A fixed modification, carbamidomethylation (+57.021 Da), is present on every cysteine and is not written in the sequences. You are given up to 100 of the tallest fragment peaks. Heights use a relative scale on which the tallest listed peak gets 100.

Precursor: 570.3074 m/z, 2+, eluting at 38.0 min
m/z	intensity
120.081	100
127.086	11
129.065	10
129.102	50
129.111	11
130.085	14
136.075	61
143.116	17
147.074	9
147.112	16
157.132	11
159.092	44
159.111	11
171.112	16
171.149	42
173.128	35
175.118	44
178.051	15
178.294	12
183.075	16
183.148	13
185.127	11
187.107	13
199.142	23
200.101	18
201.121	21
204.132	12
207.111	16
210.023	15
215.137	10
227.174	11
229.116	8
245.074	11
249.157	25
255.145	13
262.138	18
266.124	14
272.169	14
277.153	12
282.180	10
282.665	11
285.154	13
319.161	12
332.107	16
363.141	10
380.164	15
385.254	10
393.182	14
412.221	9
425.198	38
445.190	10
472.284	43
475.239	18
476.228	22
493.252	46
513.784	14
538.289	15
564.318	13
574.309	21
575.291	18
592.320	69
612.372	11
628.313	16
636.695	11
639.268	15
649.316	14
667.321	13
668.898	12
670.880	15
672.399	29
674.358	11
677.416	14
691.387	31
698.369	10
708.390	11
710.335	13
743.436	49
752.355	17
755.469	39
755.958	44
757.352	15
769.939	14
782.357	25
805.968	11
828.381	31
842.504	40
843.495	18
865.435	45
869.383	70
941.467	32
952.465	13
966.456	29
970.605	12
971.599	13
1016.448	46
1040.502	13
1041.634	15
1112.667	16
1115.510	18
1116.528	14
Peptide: VVLAEFGYGGK [99%]
Formula: C54H82N12O15
Theoretical neutral mass: 1138.6023 Da
Bonds covered: 6 of 10
Order not fixed by the main ion series: F6-G9
Assignments: 120.081 [immonium F]; 129.102 [y(1)-H2O]; 130.085 [y(1)-NH3]; 136.075 [immonium Y]; 147.112 [y(1)]; 171.149 [a(2)]; 187.107 [y(2)-NH3]; 199.142 [b(2)]; 204.132 [y(2)]; 628.313 [y(6)]; 698.369 [b(7)-H2O]; 757.352 [y(7)]; 828.381 [y(8)]; 941.467 [y(9)]

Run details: The proteins underwent trypsin digestion. The instrument in this experiment was LTQ Orbitrap Elite; ions were fragmented by HCD.